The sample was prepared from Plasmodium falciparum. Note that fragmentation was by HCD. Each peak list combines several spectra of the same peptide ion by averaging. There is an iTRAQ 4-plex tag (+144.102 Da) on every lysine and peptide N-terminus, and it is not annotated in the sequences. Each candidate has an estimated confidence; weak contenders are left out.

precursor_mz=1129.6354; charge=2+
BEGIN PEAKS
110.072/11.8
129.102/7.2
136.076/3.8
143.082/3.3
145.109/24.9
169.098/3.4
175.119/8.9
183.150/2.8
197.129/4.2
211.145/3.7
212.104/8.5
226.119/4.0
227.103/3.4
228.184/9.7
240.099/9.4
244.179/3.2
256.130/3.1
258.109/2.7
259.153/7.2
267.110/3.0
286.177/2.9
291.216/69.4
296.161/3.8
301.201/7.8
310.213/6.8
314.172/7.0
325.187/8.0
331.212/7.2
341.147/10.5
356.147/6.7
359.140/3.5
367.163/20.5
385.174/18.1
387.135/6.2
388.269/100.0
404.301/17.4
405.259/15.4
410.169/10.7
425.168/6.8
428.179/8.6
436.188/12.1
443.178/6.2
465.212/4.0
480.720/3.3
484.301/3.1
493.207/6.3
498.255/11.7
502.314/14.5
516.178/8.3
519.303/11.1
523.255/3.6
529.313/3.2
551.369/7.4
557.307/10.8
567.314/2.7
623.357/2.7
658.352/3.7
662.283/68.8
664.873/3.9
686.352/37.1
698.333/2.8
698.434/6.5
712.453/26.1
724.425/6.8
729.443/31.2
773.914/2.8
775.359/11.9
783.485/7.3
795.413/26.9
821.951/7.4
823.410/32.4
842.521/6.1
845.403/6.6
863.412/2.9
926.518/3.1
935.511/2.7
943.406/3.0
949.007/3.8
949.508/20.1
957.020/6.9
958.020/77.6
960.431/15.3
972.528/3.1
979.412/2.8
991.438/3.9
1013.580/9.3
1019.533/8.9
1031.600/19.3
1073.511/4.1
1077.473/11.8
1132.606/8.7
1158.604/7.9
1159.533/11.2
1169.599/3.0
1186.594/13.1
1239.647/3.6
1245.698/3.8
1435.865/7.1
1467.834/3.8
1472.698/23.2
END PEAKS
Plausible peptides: {"VSPEEHPVLLTEAPLNPK": "99%"}
PTMs: only the fixed ones; Molecular formula: C97[13C]6H168N24[15N]2O30; Share of listed intensity explained: 40%; From protein: Actin-2 (ACT2, Q8ILW9); Position in protein: 96-113; Species: Plasmodium falciparum; Order taken from the database: P3-E4, P7-V8, T11-E12, P14-L15
Fragment matches:
110.072 H immonium
145.109 cleaved tag
244.179 b1+
291.216 y1+
310.213 int PVL
325.187 int PLN
331.212 b2+
356.147 int PEE
388.269 y2+
443.178 int SPEE
484.301 y3-H2O+
493.207 int PEEH
502.314 y3+
529.313 a4+
557.307 b4+
623.357 b10++
658.352 a5+
664.873 b11-H2O++
686.352 b5+
712.453 y5+
773.914 b13++
783.485 y6+
795.413 a6+
823.410 b6+
1013.580 y8+
1019.533 b8+
1132.606 b9+
1245.698 b10+
1435.865 y12+